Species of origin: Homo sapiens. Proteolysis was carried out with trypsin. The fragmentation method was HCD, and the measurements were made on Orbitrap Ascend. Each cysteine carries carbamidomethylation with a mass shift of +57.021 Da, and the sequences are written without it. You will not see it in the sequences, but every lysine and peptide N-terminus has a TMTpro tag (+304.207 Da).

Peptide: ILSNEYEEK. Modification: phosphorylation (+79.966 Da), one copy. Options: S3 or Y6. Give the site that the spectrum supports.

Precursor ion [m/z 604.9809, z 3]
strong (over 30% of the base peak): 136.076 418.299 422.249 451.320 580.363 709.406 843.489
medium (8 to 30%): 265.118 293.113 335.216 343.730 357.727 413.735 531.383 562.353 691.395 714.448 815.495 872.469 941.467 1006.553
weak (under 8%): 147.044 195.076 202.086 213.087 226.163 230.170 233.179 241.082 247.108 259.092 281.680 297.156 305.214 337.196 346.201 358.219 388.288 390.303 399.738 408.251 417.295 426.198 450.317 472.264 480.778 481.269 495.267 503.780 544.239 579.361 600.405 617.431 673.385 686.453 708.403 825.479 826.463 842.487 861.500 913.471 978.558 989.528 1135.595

The modified site is S3, giving ILS(ph)NEYEEK. Take y4 at 872.469 and b5 at 941.467: this evidence fits S3 and not Y6.

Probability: 99%
Explained peaks:
* 136.08 = Imm-Y
* 843.49 = b5-H3PO4
* 580.36 = y2
* 451.32 = y1
* 709.41 = y3
* 418.30 = b1
* 714.45 = b4-H3PO4
* 941.47 = b5
* 691.40 = y3-H2O
* 872.47 = y4
* 265.12 = internal EY-CO
* 562.35 = y2-H2O
* 293.11 = internal EY
* 1006.55 = b6-H3PO4
* 531.38 = b2
* 305.21 = intact tag
* 390.30 = a1
* 241.08 = internal EE-H2O
* 600.41 = b3-H3PO4
* 281.68 = y2-H2O^2
* 226.16 = y1^2
* 259.09 = internal EE
* 1135.60 = b7-H3PO4
* 346.20 = y3-H2O^2
* 913.47 = a5